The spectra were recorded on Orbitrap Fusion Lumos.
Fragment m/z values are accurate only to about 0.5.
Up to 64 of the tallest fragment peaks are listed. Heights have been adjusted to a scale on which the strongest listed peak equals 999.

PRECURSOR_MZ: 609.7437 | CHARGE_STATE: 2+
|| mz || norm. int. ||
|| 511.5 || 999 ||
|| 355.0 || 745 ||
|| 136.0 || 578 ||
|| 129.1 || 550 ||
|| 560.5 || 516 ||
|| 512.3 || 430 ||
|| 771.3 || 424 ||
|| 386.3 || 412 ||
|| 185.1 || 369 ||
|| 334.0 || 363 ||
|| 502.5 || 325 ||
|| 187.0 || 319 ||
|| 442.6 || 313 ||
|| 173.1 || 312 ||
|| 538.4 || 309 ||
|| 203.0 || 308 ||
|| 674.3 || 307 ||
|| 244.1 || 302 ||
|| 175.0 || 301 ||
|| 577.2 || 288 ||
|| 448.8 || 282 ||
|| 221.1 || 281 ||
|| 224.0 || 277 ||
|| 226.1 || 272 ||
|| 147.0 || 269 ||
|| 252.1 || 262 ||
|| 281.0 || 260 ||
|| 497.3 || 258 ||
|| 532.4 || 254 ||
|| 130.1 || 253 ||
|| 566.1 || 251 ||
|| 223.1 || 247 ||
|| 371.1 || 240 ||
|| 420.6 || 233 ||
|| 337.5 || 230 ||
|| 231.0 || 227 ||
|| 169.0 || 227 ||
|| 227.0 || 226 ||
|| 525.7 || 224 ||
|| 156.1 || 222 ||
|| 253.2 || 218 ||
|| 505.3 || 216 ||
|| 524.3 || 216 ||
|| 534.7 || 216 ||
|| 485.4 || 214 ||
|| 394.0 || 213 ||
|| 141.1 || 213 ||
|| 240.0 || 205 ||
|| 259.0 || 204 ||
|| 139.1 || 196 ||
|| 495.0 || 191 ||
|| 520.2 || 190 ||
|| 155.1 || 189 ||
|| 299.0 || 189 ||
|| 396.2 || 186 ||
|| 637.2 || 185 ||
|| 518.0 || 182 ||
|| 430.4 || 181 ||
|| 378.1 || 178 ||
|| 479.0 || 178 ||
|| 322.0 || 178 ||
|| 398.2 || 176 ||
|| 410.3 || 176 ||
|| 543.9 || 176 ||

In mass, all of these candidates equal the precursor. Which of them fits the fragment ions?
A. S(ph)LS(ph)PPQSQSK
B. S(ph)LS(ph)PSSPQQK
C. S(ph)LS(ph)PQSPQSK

Candidate A. Matched fragment ions of the b and y series: 8 for A, 6 for B and 6 for C.

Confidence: 0.99
Interpreted peaks: {"129.1": "y1-H2O", "147.0": "y1", "281.0": "b2", "386.3": "y7++", "560.5": "precursor-H3PO4++", "577.2": "y5", "674.3": "y6", "771.3": "y7"}